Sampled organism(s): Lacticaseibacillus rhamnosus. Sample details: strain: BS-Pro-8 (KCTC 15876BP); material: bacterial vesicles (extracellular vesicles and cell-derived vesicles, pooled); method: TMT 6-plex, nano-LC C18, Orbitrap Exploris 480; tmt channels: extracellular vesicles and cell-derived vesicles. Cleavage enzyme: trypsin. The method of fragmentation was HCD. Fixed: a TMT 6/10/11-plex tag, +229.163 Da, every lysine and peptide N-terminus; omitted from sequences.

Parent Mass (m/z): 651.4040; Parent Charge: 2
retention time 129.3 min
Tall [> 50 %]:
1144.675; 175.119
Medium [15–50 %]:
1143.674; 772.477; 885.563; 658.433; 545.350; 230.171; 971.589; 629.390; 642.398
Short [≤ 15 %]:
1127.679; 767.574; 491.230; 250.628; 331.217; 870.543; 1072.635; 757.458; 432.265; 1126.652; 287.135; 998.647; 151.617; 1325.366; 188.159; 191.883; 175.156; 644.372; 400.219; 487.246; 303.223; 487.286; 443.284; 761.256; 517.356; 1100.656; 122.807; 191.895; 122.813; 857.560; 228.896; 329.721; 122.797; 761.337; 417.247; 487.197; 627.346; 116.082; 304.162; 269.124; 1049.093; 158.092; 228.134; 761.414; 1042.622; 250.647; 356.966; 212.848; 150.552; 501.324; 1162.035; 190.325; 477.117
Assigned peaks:
m/z 175.12: y1 +R
m/z 304.16: y2 +E
m/z 417.25: y3 +L
m/z 644.37: y5 +NL
m/z 757.46: y6 +I
m/z 870.54: y7 +I
m/z 971.59: y8 +T
m/z 331.22: b1 +T
m/z 432.27: b2 +T
m/z 545.35: b3 +I
m/z 658.43: b4 +I
m/z 772.48: b5 +N
m/z 885.56: b6 +L
m/z 998.65: b7 +L
m/z 1127.68: b8 +E
m/z 158.09: y1-NH3
m/z 287.14: y2-NH3
m/z 400.22: y3-NH3
m/z 627.35: y5-NH3
m/z 303.22: a1
m/z 517.36: a3
m/z 642.40: precursor-H2O 2+
m/z 228.13: int IN
m/z 230.17: tag ion
Peptide: TTIINLLER
P(correct): 99%
Lower-ranked matches: nothing close
Precursor error: +1.3 ppm
Backbone bonds with an ion: 8 of 8
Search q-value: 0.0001
Measured neutral mass: 1300.793 Da
Residues whose order the peaks leave open: none